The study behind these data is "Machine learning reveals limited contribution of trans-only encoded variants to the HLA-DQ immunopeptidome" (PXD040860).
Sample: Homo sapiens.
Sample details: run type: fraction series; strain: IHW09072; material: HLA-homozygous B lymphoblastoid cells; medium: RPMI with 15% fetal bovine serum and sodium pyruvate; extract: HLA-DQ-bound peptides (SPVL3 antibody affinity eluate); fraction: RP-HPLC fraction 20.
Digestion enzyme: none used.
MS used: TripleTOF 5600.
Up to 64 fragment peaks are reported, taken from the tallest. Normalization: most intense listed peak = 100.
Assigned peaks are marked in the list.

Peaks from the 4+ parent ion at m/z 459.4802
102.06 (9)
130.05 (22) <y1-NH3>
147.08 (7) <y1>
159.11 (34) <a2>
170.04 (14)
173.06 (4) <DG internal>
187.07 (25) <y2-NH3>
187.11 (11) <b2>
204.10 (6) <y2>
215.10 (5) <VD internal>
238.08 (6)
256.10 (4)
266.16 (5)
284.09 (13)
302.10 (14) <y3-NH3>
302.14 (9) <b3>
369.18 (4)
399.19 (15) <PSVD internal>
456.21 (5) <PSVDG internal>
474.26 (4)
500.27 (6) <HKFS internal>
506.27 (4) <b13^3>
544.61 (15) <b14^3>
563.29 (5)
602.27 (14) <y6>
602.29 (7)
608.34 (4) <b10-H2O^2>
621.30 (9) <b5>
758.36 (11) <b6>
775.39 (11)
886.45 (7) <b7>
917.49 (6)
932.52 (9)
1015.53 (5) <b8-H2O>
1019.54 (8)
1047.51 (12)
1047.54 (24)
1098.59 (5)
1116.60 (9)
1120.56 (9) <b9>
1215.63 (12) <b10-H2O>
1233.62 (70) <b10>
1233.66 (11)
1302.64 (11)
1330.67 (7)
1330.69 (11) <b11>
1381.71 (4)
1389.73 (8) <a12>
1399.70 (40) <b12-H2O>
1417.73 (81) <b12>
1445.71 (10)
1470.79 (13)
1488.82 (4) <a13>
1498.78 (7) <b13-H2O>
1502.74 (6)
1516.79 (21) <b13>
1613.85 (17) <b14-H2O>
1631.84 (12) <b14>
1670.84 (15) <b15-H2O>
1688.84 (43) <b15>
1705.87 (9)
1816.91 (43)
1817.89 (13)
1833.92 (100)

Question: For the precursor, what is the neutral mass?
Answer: The expression (m/z − 1.00728) × 4 evaluates to 1833.892 Da.

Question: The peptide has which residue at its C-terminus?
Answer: Glutamine (Q)

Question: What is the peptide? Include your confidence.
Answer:
  SVDYRHKFSLPSVDGQ [0.99]

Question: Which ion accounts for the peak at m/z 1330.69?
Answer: The ion b11 gives the peak at m/z 1330.69; it corresponds to the first 11 residues (SVDYRHKFSLP), charge 1+.

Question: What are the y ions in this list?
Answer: y1, y2 and y6.

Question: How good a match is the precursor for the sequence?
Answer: That is an error of -5.0 ppm, since the calculated m/z is 459.4825.